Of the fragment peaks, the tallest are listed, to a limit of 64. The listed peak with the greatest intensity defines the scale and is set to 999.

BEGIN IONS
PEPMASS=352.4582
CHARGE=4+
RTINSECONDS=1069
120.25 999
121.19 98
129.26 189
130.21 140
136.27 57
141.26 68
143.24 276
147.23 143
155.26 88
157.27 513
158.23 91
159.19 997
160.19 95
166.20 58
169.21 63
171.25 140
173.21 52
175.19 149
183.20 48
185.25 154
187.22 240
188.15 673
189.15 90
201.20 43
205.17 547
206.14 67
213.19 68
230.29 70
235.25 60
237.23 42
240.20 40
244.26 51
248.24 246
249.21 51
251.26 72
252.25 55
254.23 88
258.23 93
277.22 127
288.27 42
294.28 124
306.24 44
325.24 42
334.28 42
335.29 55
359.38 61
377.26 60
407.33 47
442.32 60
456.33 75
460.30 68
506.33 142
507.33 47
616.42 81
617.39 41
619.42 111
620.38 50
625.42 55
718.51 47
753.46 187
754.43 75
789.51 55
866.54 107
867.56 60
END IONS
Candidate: ALSVAVIHRPDTK
Conf.: 99%
Mods: none | Monoisotopic mass: 1405.8041 Da | Precursor mass error: -0.3 ppm | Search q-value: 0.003 | Source protein: Hexamerin 70b (Hex70b, Q6J4Q1) | Protein positions: 141-153 | Protein's organism: Apis mellifera | Observed mass: 1405.804 Da
Fragment assignments: 147.23 is y1 +K, 248.24 is y2 +T, 460.30 is y4 +PD, 616.42 is y5 +R, 753.46 is y6 +H, 377.26 is y6^2, 866.54 is y7 +I, 185.25 is b2 +AL, 129.26 is y1-18, 230.29 is y2-18, 254.23 is b3-18, 157.27 is a2, 244.26 is a3, 617.39 is y5+i, 754.43 is y6+i, 867.56 is y7+i

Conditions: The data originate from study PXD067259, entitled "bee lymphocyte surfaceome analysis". Species: Apis mellifera. Sample conditions: material: hemocytes; extract: cell-surface tryptic shaving peptides. Protease used: trypsin. Recorded with HCD fragmentation (instrument: Orbitrap Exploris 240). Expect fragment mass errors of up to 0.5 m/z.